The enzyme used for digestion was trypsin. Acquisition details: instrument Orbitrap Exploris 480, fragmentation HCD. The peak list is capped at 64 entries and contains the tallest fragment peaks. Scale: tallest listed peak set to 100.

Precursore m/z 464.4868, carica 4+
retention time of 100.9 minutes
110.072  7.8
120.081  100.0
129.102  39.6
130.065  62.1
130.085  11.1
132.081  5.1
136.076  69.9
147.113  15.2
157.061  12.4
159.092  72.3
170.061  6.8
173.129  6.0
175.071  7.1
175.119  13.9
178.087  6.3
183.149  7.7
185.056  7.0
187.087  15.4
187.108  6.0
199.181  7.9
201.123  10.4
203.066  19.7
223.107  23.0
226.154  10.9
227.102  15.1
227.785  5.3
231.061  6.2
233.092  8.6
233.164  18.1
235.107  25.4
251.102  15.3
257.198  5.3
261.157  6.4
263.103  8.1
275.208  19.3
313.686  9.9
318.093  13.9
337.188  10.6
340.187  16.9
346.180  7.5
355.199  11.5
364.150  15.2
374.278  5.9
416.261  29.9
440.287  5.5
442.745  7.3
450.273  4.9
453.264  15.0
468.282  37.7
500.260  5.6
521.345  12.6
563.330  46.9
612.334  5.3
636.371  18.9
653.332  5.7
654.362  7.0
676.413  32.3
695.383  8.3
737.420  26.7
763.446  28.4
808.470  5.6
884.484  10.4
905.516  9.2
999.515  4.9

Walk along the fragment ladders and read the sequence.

Precursor at m/z 464.4868 and 4+, hence neutral mass 1853.918 Da.

y ions, from the C-terminus, starting at water plus a proton (19.018):
y1 147.113: +128.095 = K
y2 275.208: +128.095 = K
y3 374.278: +99.070 = V
y4 521.345: +147.067 = F
y5 636.371: +115.026 = D
y6 737.420: +101.049 = T
y7 884.484: +147.064 = F
y8 999.515: +115.031 = D
MH+ exceeds the last y ion by 855.41, corresponding to residues left unassigned

For the b series, read from the N-terminus and start from a proton (1.007):
b2 226.154: +225.147 = a gap that may be K + P (this step gives no order)
b3 355.199: +129.045 = E
b4 468.282: +113.083 = L/I
b5 654.362: +186.080 = W

Given the precursor mass, the b ion at 654.362 and the y ion at 999.515 break bonds that are 202.06 apart: a gap that may be D + S (this step gives no order)

That gives {225.147}ELW{202.06}DFTDFVKK; these steps do not settle the rest. Leu and Ile weigh the same, so both are written L.

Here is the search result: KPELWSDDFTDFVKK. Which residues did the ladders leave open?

KP weighs 225.148, for the gap of 225.147.
SD weighs 202.059, for the gap of 202.06.
Peptide mass: 1853.920 Da (calculated).

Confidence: near certain
Peak labels: 120.081 -> immonium F; 129.102 -> y1-H2O; 130.085 -> y1-NH3; 147.113 -> y1; 159.092 -> immonium W; 226.154 -> b2; 257.198 -> y2-H2O; 275.208 -> y2; 318.093 -> int(SDD); 337.188 -> b3-H2O; 340.187 -> int(PEL); 355.199 -> b3; 364.150 -> int(DFT); 374.278 -> y3; 440.287 -> a4; 442.745 -> y7 2+; 450.273 -> b4-H2O; 468.282 -> b4; 500.260 -> y8 2+; 521.345 -> y4; 636.371 -> y5; 654.362 -> b5; 737.420 -> y6; 884.484 -> y7; 999.515 -> y8
Likely co-fragmented peptide: YSLFGALR (2+, m/z 463.76): 175.119 -> y1; 251.102 -> b2; 416.261 -> y4; 563.330 -> y5; 676.413 -> y6; 763.446 -> y7